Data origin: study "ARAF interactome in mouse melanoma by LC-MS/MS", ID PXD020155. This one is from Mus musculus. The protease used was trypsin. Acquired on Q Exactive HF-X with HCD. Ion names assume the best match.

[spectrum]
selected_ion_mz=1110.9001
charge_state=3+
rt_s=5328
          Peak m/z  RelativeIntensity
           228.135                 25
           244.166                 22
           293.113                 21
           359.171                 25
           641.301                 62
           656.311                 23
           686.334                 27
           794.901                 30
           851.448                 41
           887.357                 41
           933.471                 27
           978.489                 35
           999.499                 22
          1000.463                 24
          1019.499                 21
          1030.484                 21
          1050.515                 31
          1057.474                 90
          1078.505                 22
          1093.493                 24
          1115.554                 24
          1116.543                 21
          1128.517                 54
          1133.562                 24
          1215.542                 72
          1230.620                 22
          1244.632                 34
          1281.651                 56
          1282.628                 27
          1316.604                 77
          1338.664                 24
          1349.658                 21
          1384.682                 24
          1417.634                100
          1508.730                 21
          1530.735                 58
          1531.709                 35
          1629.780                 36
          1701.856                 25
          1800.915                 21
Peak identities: internal NL (228.135), y5 (641.301), b5 (656.311), b13²⁺ (794.901), b14²⁺ (851.448), y7 (887.357), y8 (1000.463), y9 (1057.474), y10 (1128.517), y11 (1215.542), y23²⁺ (1281.651), y12 (1316.604), y13 (1417.634), y14 (1530.735), y15 (1629.780), b14 (1701.856)
Interpretation: WQNNLLPSRQFGFIVLTTSAGIMDHEEAR
Match confidence: strong, 90%
Error: +5.1 ppm
Share of listed intensity explained: 58%
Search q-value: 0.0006
From protein: Small ribosomal subunit protein uS8 (Rps15a, P62245)
Position in protein: 89-117
Order not fixed by the main ion series: W1-L5, P7-F13, M23-D24, H25-R29